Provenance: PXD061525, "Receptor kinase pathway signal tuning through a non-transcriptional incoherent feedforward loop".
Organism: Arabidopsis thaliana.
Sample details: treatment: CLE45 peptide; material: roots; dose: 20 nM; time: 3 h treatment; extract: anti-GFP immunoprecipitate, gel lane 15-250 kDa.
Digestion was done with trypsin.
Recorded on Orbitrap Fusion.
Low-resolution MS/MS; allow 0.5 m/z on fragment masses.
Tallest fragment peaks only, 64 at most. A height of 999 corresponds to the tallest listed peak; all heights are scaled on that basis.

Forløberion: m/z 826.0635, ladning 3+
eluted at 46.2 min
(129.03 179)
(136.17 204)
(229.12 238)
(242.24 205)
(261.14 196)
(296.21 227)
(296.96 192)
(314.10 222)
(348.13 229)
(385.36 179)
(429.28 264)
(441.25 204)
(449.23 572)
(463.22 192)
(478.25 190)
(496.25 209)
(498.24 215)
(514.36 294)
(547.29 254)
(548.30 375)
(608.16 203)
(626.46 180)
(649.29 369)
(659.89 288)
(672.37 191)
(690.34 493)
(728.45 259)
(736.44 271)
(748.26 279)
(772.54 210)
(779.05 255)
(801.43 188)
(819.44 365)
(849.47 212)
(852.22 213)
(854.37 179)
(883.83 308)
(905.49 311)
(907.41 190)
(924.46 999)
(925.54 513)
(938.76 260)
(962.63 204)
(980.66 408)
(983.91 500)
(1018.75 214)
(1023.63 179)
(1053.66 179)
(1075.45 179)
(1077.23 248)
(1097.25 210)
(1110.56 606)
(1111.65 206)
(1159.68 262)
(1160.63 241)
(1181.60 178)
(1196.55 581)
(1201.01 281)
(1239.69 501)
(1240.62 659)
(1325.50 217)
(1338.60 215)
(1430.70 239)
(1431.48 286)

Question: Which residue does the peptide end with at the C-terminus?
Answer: Residue: lysine (K).

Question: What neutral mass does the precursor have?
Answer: It comes to 2475.169 Da, via (m/z − 1.00728) × 3.

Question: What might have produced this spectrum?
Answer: LQYSVVEVQSFSEDESTVTSNK - firm, 99%

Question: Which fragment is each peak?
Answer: 129.03 y1-H2O, 136.17 imm. Y, 242.24 b2, 261.14 y2, 296.21 b5²⁺, 348.13 y3, 449.23 y4, 548.30 y5, 649.29 y6, 672.37 y12²⁺ or b6-H2O, 690.34 b6, 736.44 y7, 801.43 b7-H2O, 819.44 b7, 905.49 b16-H2O²⁺, 1196.55 y11, 1430.70 y13